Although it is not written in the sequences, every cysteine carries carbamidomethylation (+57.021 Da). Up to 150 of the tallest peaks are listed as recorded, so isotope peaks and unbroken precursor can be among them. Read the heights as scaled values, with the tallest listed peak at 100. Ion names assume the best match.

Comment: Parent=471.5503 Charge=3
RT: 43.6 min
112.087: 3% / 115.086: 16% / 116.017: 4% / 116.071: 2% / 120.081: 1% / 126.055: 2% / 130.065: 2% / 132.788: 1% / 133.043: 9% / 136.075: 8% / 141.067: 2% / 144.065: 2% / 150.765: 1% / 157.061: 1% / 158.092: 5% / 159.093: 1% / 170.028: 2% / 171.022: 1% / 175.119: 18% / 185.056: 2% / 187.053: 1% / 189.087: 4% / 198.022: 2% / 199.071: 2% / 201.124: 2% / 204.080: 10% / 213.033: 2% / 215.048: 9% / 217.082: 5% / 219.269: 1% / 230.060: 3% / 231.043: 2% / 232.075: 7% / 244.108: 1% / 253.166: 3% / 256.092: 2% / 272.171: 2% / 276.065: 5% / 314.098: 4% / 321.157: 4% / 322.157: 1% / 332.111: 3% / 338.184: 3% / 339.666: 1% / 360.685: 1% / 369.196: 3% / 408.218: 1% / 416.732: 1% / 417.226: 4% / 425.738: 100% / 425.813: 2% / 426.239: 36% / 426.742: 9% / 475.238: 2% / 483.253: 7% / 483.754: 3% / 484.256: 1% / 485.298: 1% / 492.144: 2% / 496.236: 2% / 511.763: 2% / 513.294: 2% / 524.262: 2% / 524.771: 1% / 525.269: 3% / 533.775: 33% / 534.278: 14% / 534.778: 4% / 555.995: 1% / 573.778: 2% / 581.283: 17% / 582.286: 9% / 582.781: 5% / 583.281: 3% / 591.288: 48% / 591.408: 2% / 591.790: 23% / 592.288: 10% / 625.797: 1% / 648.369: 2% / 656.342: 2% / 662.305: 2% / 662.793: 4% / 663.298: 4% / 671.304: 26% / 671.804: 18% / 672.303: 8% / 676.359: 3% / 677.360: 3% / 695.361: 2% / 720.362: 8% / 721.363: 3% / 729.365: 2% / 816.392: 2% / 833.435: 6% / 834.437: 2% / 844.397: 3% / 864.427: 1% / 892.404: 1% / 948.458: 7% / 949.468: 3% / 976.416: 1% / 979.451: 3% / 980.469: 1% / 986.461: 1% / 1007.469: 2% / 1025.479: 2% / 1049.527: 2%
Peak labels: {"112.087": "R-NH3 immonium", "133.043": "C(cam) immonium", "136.075": "Y immonium", "158.092": "y1-NH3", "159.093": "W immonium", "175.119": "y1", "189.087": "internal DT-CO", "199.071": "internal DT-H2O", "204.080": "a2", "217.082": "internal DT", "232.075": "b2", "244.108": "internal GW", "276.065": "internal CD", "314.098": "internal DTD-H2O", "321.157": "y2-NH3", "322.157": "y2-NH3 M+1", "332.111": "internal DTD", "338.184": "y2", "360.685": "y5-NH3++", "369.196": "y5++", "417.226": "y6-NH3++", "425.738": "y6++", "426.239": "y6++ M+1", "426.742": "y6++ M+2", "483.253": "y7++", "483.754": "y7++ M+1", "484.256": "y7++ M+2", "513.294": "internal LRGW", "524.262": "y3", "524.771": "y8-H2O++", "533.775": "y8++", "534.278": "y8++ M+1", "534.778": "y8++ M+2", "581.283": "y4", "582.286": "y4 M+1", "582.781": "y9-NH3++", "583.281": "y9-NH3++ M+1", "591.288": "y9++", "591.790": "y9++ M+1", "592.288": "y9++ M+2", "662.305": "y10-H2O++", "662.793": "y10-NH3++", "663.298": "y10-NH3++ M+1", "671.304": "y10++", "671.804": "y10++ M+1", "672.303": "y10++ M+2", "720.362": "y5-NH3", "721.363": "y5-NH3 M+1", "833.435": "y6-NH3", "834.437": "y6-NH3 M+1"}
Sequences that fit: {"ACDTDLRGWYR": 0.99}
Calculated mass: 1411.6303 Da
Explained intensity: 79%
Bonds covered: 10 of 10
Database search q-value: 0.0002
Species: Homo sapiens

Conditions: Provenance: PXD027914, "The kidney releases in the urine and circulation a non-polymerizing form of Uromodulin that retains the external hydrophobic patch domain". The origin of the sample is Homo sapiens. Sample details: material: urine; method: Orbitrap Exploris 480, FAIMS 3 compensation voltages, 180 min gradient. Protease for the digest: trypsin. MS2 fragmentation method: HCD.